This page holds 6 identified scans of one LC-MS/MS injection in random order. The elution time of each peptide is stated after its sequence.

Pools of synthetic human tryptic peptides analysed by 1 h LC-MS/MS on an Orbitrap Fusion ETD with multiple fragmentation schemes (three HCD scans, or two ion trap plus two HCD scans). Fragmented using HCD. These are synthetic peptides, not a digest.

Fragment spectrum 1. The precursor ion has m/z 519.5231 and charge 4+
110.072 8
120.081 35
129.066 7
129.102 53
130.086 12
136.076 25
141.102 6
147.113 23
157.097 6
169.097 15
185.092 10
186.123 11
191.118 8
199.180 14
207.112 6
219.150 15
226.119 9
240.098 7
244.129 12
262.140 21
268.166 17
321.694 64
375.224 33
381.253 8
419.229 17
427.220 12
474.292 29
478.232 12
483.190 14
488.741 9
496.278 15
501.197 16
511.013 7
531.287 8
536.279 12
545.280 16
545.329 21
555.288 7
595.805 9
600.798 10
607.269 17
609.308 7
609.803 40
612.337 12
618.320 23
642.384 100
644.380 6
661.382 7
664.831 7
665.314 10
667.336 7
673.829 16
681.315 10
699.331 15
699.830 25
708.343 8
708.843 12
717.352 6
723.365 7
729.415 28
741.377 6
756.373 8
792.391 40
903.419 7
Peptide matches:
1. KDSFEGKPSLEQSPAVLDK - very high
Ions assigned: imm F = 120.081, y1-H2O = 129.102, y1-NH3 = 130.086, internal PA-CO = 141.102, y1 = 147.113, internal PS-CO = 157.097, internal PA = 169.097, internal PS = 185.092, internal GK = 186.123, b2-H2O = 226.119, b2 = 244.129, y2 = 262.140, internal PAV = 268.166, y6 2+ = 321.694, y3 = 375.224, internal PAVL = 381.253, internal PSLE = 427.220, y4 = 474.292, b4 = 478.232, b9 2+ = 488.741, internal PAVLD = 496.278, b10-H2O 2+ = 536.279, b10 2+ = 545.280, y5 = 545.329, b11-H2O 2+ = 600.798, b5 = 607.269, b11 2+ = 609.803, y6 = 642.384, b12-H2O 2+ = 664.831, b12-NH3 2+ = 665.314, b12 2+ = 673.829, b13-H2O 2+ = 708.343, b13-NH3 2+ = 708.843, b13 2+ = 717.352, y7 = 729.415, b7 = 792.391
Retention time: 29.1 min

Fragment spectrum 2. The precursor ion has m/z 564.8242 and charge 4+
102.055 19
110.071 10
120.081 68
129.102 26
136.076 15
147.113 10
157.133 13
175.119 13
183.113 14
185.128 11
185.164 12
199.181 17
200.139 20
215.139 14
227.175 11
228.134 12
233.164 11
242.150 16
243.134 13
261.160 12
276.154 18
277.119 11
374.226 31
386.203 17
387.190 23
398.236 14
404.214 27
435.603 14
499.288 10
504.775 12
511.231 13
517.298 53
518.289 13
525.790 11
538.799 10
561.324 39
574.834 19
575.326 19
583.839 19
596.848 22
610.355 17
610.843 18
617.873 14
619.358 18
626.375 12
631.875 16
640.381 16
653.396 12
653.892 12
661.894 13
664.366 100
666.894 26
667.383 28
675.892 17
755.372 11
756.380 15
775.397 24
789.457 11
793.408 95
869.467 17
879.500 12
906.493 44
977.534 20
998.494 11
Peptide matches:
1. QVYHIGKQVLLALEFLQEK - very high
Ions assigned: imm E = 102.055, imm H = 110.071, imm F = 120.081, y1-H2O = 129.102, imm Y = 136.076, y1 = 147.113, internal LA-CO = 157.133, internal LA = 185.128, internal LL-CO = 199.181, a2 = 200.139, internal LE-CO = 215.139, internal LL = 227.175, b2 = 228.134, internal FL-CO = 233.164, internal LQ = 242.150, internal LE = 243.134, internal FL = 261.160, y2 = 276.154, internal EF = 277.119, y3-H2O = 386.203, y3-NH3 = 387.190, y3 = 404.214, y4-H2O = 499.288, b4-NH3 = 511.231, y4 = 517.298, b9-H2O 2+ = 518.289, b10-H2O 2+ = 574.834, b10-NH3 2+ = 575.326, b10 2+ = 583.839, b11 2+ = 640.381, y5 = 664.366, b12-H2O 2+ = 666.894, b12-NH3 2+ = 667.383, b12 2+ = 675.892, y6-H2O = 775.397, y6 = 793.408, y7 = 906.493, y8 = 977.534
Retention time: 54.8 min

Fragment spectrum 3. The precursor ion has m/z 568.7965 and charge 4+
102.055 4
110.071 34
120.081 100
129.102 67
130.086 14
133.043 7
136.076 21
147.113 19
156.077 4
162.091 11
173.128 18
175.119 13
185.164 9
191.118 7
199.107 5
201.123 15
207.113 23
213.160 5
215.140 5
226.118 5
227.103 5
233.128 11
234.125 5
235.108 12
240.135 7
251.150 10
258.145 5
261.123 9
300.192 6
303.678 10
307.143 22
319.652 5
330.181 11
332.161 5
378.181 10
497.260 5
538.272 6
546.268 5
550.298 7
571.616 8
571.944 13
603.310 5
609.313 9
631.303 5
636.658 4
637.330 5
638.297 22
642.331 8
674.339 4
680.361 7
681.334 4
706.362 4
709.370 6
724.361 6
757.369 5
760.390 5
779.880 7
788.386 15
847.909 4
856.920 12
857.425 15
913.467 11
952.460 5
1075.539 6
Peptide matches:
1. FSLVLHQRTHTGEKPYAC[+57.0215]K - very high
Ions assigned: imm E = 102.055, imm H = 110.071, imm F = 120.081, y1-H2O = 129.102, y1-NH3 = 130.086, imm C(cam) = 133.043, imm Y = 136.076, y1 = 147.113, internal SL-CO = 173.128, internal LV-CO = 185.164, internal SL = 201.123, a2 = 207.113, internal LV = 213.160, internal PY-CO = 233.128, b2 = 235.108, internal EK-H2O = 240.135, internal LH = 251.150, internal EK = 258.145, internal PY = 261.123, internal SLV = 300.192, y2 = 307.143, y5 2+ = 319.652, b3-H2O = 330.181, internal PYA = 332.161, y3 = 378.181, y14 3+ = 571.616, y15 3+ = 609.313, y5 = 638.297, y16 3+ = 642.331, b12-H2O 2+ = 680.361, b18 3+ = 709.370, y12 2+ = 724.361, y13-NH3 2+ = 779.880, y13 2+ = 788.386, y14-H2O 2+ = 847.909, y14 2+ = 856.920, y14 2+ isotope = 857.425, y15 2+ = 913.467, y8 = 952.460
Retention time: 23.7 min

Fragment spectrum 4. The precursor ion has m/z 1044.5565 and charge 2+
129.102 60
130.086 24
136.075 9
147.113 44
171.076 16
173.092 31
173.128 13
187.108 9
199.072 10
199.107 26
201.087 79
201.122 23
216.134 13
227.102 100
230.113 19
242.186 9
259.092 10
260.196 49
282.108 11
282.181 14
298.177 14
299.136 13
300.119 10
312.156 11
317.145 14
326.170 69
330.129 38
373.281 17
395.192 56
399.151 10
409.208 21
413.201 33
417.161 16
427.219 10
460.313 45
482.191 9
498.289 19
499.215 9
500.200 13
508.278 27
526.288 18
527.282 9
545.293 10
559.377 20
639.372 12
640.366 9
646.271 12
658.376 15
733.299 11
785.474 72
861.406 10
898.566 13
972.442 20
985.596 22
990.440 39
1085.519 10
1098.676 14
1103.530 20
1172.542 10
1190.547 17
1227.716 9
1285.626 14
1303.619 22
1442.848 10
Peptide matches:
1. AEESTQSKEISLPEVSLLK - very high
Ions assigned: y1-H2O = 129.102, y1-NH3 = 130.086, y1 = 147.113, a2 = 173.092, internal IS-CO = 173.128, internal VS = 187.108, internal PE-CO = 199.107, b2 = 201.087, internal IS = 201.122, internal SK = 216.134, internal PE = 227.102, internal TQ = 230.113, y2-H2O = 242.186, internal EE = 259.092, y2 = 260.196, internal SLP = 298.177, internal STQ-H2O = 299.136, internal STQ = 317.145, internal PEV = 326.170, b3 = 330.129, y3 = 373.281, b4-H2O = 399.151, internal PEVS = 413.201, b4 = 417.161, internal SLPE = 427.219, y4 = 460.313, b5-H2O = 500.200, internal PEVSL = 526.288, y5 = 559.377, internal PEVSLL = 639.372, b6 = 646.271, b7 = 733.299, y7 = 785.474, y8 = 898.566, y9 = 985.596, b9 = 990.440, b10-H2O = 1085.519, y10 = 1098.676, b10 = 1103.530, b11-H2O = 1172.542, b11 = 1190.547, y11 = 1227.716, b12-H2O = 1285.626, b12 = 1303.619, y13 = 1442.848
Retention time: 43.4 min

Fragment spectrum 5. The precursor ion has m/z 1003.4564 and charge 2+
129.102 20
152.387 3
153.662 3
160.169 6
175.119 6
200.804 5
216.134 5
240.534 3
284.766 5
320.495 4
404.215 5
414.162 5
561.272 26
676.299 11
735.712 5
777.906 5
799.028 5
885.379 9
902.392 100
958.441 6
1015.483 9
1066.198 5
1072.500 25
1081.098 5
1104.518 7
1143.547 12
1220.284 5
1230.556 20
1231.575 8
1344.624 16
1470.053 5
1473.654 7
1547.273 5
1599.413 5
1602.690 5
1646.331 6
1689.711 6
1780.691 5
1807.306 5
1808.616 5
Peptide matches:
1. TSKSEENSAGIPEDNGSQR - very high
Ions assigned: y1 = 175.119, internal SK = 216.134, b4 = 404.215, y5 = 561.272, y6 = 676.299, y8-NH3 = 885.379, y8 = 902.392, y9 = 1015.483, y10 = 1072.500, b11 = 1104.518, y11 = 1143.547, y12 = 1230.556, y13 = 1344.624, y14 = 1473.654, y15 = 1602.690, y16 = 1689.711
Retention time: 16.6 min

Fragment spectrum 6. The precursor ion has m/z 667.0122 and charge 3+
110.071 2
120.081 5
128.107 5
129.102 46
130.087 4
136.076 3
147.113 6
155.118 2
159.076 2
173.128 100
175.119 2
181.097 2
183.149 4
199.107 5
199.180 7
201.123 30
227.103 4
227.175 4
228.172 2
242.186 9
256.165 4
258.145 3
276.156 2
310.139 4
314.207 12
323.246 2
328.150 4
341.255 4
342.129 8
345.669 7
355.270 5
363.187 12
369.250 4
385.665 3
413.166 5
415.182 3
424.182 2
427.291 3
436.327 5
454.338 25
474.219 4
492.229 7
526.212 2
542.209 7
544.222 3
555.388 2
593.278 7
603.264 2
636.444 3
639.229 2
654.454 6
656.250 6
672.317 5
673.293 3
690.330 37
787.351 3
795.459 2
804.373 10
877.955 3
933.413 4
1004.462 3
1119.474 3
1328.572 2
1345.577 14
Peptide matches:
1. TVLLKVPEDAENPTESEK - very high
Ions assigned: y1-H2O = 129.102, y1-NH3 = 130.087, y1 = 147.113, a2 = 173.128, internal PT-H2O = 181.097, internal PT = 199.107, internal LL-CO = 199.180, b2 = 201.123, internal PE = 227.103, internal LL = 227.175, internal KV = 228.172, internal LK = 242.186, y2-H2O = 258.145, y2 = 276.156, internal PTE-H2O = 310.139, b3 = 314.207, internal PTE = 328.150, internal LKV = 341.255, internal PED = 342.129, y6 2+ = 345.669, internal LLK = 355.270, y3 = 363.187, internal PEDA = 413.166, internal PTES = 415.182, b4 = 427.291, internal VLLK = 454.338, y4-H2O = 474.219, y4 = 492.229, internal PEDAE = 542.209, internal PTESE = 544.222, b5 = 555.388, y5 = 593.278, b6-H2O = 636.444, b6 = 654.454, internal PEDAEN = 656.250, y6-H2O = 672.317, y12 2+ = 673.293, y6 = 690.330, y7-NH3 = 787.351, y7 = 804.373, y8 = 933.413, y10 = 1119.474, y12 = 1345.577
Retention time: 33.3 min